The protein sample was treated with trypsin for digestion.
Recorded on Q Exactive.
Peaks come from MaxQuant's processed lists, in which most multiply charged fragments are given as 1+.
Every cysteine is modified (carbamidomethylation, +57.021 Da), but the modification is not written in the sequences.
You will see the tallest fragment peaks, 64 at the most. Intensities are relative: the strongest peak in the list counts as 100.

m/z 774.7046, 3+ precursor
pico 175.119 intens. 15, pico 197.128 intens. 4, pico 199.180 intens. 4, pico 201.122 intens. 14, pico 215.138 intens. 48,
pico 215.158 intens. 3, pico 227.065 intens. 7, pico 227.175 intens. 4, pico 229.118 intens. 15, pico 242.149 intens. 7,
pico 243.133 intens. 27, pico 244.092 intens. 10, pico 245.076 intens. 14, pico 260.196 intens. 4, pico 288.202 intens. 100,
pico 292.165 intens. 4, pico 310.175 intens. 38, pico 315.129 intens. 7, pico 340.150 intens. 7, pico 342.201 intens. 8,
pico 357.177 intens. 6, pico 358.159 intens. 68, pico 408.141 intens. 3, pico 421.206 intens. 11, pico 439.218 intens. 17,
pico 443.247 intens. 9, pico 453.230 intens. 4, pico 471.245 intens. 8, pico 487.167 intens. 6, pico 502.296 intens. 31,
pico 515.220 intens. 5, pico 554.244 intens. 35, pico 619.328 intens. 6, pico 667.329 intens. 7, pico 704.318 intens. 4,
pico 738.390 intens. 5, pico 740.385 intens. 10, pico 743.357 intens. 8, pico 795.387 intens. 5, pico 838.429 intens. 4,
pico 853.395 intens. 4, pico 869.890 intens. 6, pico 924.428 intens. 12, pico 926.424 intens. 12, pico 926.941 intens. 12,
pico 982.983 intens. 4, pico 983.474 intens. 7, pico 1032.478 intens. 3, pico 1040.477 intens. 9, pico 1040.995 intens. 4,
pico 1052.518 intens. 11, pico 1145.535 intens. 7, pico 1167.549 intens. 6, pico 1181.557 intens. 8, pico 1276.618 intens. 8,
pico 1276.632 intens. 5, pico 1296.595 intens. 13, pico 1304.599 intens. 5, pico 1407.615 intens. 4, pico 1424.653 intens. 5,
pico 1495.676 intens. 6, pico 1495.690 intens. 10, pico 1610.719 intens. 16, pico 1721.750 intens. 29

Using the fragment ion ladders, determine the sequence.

Precursor record: m/z 774.7046 | charge 3+ | neutral mass 2321.092 Da.

Series: y; read from: C-terminus; start: water plus a proton (19.018):
y2 310.175: +291.157 = a gap that may be K + Y (this step gives no order)
y3 439.218: +129.043 = E
y4 554.244: +115.026 = perhaps D
y5 667.329: +113.085 = L/I
y6 795.387: +128.058 = Q
y7 924.428: +129.041 = E
y8 1052.518: +128.090 = K
y9 1181.557: +129.039 = E
y10 1296.595: +115.038 = D
y11 1424.653: +128.058 = Q
y12 1495.690: +71.037 = A
y13 1610.719: +115.029 = D
From the last y ion to the intact peptide (MH+): 711.38 = a gap of unknown composition

b series, N-terminal residue first, counted from a proton (1.007):
b2 243.133: +242.126 = a gap that may be E + L/I, or K + N (this step gives no order)
b3 358.159: +115.026 = D
b4 471.245: +113.086 = L/I

Between the cleavages of b 471.245 and y 1610.719, by the precursor mass: 241.14 = a gap that may be L/I + Q (this step gives no order)

What the steps support is [242.126 Da]DL[241.14 Da]DAQDEKEQL[115.026 Da]E[291.157 Da]; they leave the rest open. Each L may be isoleucine.

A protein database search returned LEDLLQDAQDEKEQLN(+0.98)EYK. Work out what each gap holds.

242.126 Da is LE, whose residues add up to 242.127.
241.14 Da is LQ, whose residues add up to 241.143.
115.026 Da is N(+0.98), whose residues add up to 115.027.
291.157 Da is YK, whose residues add up to 291.158.
The peptide's calculated mass is 2321.091 Da.

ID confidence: 99%
Fragment matches:
310.175: y2+
439.218: y3+
554.244: y4+
667.329: y5+
795.387: y6+
924.428: y7+
1052.518: y8+
1181.557: y9+
1296.595: y10+
1424.653: y11+
1495.690: y12+
1610.719: y13+
869.890: y14++
926.424: y15++
982.983: y16++
1040.477: y17++
243.133: b2+
358.159: b3+
471.245: b4+
292.165: y2-H2O+
421.206: y3-H2O+
1407.615: y11-NH3+
704.318: y11-NH3++
1721.750: y14-NH3+
340.150: b3-H2O+
453.230: b4-H2O+
215.138: a2+
443.247: a4+
199.180: int(LL-CO)
201.122: int(DL-CO)
227.065: int(ED-H2O)
227.175: int(LL)
229.118: int(DL)
242.149: int(LQ)
244.092: int(QD)
245.076: int(ED)
315.129: int(QDA)
342.201: int(DLL)
357.177: int(LQD)
408.141: int(N(+0.98)EY)